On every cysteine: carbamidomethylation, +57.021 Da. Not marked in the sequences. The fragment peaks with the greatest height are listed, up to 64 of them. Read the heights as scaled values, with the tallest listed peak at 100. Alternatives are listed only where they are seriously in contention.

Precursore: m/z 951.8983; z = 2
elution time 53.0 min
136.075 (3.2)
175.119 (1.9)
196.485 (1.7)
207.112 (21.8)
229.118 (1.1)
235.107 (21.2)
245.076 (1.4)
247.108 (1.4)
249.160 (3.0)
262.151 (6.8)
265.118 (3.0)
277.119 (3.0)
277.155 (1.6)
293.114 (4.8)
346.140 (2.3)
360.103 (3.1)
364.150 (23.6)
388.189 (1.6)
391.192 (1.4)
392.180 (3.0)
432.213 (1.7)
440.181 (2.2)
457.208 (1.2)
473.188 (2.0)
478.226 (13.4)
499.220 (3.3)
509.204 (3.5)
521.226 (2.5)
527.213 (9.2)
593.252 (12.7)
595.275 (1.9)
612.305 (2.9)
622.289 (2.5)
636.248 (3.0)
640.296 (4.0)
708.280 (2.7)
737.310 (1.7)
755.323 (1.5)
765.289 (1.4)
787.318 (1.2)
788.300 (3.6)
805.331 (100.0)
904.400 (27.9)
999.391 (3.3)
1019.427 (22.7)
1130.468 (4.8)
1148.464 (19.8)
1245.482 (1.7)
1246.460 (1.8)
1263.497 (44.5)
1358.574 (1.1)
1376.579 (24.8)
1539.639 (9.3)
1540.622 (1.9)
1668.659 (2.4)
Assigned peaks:
175.12,y1 +R
262.15,y2 +S
391.19,y3 +E
478.23,y4 +S
593.25,y5 +D
708.28,y6 +D
805.33,y7 +P
904.40,y8 +V
1019.43,y9 +D
1148.46,y10 +E
1263.50,y11 +D
1376.58,y12 +L
1539.64,y13 +Y
235.11,b2 +SF
364.15,b3 +E
527.21,b4 +Y
640.30,b5 +L
755.32,b6 +D
999.39,b8 +ED
787.32,y7-H2O
788.30,y7-NH3
1130.47,y10-H2O
1245.48,y11-H2O
1246.46,y11-NH3
1358.57,y12-H2O
346.14,b3-H2O
509.20,b4-H2O
622.29,b5-H2O
737.31,b6-H2O
207.11,a2
499.22,a4
612.31,a5
229.12,int. LD
245.08,int. DE
249.16,int. YL-CO
265.12,int. EY-CO
277.12,int. FE
277.16,int. YL
293.11,int. EY
360.10,int. DED
392.18,int. YLD
440.18,int. FEY
473.19,int. LDED
521.23,int. EYLD
136.08,imm Y
Possible sequences:
1. SFEYLDEDVPDDSESR: almost certain
Modified residues: none | Calculated mass: 1901.7803 Da | Matched intensity: 96% | Bonds covered: 14 of 15 | Protein: J domain-containing protein (SMACR_01211, A0A8S8ZQ27) | Position in protein: 237-252 | Neutral mass: 1901.782 Da | Stretches of unproven order: S1-F2

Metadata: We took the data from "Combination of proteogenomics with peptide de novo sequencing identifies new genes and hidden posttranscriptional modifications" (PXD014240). The sample comes from Sordaria macrospora. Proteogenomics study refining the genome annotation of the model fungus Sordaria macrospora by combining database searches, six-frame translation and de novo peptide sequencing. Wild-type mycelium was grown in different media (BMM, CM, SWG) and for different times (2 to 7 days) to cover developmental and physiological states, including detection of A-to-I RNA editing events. The sample: strain: R19027 (wild type); genotype: wild type; genome: PRJNA391581; material: mycelium; time: 7 days; medium: BMM liquid medium; method: trypsin digestion, pH 8. Protein cleavage by trypsin.